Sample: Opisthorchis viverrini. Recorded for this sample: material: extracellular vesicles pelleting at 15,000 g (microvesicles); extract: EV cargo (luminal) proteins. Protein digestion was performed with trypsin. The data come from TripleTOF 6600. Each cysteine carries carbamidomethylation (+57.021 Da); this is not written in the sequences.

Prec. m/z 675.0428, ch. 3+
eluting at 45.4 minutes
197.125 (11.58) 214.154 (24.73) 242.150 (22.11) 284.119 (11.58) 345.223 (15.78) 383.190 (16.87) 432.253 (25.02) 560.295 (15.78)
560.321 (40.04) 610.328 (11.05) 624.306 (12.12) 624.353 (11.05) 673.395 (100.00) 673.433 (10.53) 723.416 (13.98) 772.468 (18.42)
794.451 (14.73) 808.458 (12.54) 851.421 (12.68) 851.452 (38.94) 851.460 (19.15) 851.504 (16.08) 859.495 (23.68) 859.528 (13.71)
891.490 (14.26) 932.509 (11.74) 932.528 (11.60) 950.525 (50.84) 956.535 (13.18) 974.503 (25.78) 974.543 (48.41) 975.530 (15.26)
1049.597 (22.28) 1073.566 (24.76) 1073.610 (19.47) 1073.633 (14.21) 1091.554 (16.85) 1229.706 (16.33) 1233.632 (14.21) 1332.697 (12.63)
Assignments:
m/z 214.15: a2
m/z 242.15: b2
m/z 345.22: y3
m/z 383.19: int. PADV
m/z 432.25: y4
m/z 560.32: y5
m/z 673.40: y6
m/z 723.42: b7
m/z 772.47: y7
m/z 794.45: b8
m/z 851.46: b9
m/z 859.50: y8
m/z 891.49: y18^2+
m/z 932.53: b10-H2O
m/z 950.53: b10
m/z 974.54: y9
m/z 1049.60: b11
m/z 1073.61: y10
m/z 1229.71: y12
m/z 1233.63: b13-H2O
m/z 1332.70: b14-H2O
Assignment: QIPADVVAGVVDSVLQSGLR (confidence 99%)
Mods: none | Elemental formula: C88H151N25O29 | Theoretical neutral mass: 2022.1110 Da | Precursor mass error: -2.2 ppm | Share of listed intensity explained: 65% | Bonds covered: 12 of 19 | Measured neutral mass: 2022.107 Da | Stretches of unproven order: Q1-I2, P3-V7, G18-R20